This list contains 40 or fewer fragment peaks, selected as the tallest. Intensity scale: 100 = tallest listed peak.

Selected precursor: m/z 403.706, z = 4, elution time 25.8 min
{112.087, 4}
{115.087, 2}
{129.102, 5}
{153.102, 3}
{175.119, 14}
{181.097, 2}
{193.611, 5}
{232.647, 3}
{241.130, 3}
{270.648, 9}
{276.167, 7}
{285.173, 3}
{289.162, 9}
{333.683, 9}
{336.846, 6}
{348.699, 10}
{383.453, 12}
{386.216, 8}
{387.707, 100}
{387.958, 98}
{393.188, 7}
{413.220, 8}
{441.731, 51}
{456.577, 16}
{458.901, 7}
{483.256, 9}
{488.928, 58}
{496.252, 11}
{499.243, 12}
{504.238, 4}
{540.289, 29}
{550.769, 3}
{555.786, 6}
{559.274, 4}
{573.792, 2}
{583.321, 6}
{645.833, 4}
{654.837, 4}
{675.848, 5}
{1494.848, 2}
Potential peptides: {"M(ox)PTRLDGERPGPNR": "99%"}
Monoisotopic mass: 1610.7947 Da
Bonds covered: 11 of 13
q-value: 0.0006
Protein: Metastasis-associated protein MTA1 (MTA1, Q13330)
Species: Homo sapiens
Precursor neutral mass: 1610.795 Da
Order not fixed by the main ion series: T3-R4, P10-G11
Assigned peaks:
- y1 +R, 175.119
- y2 +N, 289.162
- y3 +P, 386.216
- y3^2+, 193.611
- y5 +PG, 540.289
- y5^2+, 270.648
- y6^2+ +R, 348.699
- y7^2+ +E, 413.220
- y8^2+ +G, 441.731
- y9^2+ +D, 499.243
- y10^2+ +L, 555.786
- y12^3+ +TR, 456.577
- y13^3+ +P, 488.928
- y12-17^2+, 675.848
- b2-64, 181.097
- p-64^4+, 387.707
- internal-PTRLD, 583.321
- Imm-R-17, 112.087
- p-64^4+ isotope, 387.958

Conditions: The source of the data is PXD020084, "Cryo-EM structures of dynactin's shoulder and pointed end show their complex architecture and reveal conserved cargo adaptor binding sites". Sample from Homo sapiens. Recorded for this sample: run type: fraction series; material: purified dynactin complex from brain; treatment: BS3 crosslinking; dose: 1.5 mM BS3; time: 2 hours crosslinking at 4 °C; extract: strong cation exchange crosslink enrichment; fraction: SCX fractions 22-23. The peptides come from proteins digested with trypsin. Spectra were acquired on Orbitrap Fusion Lumos.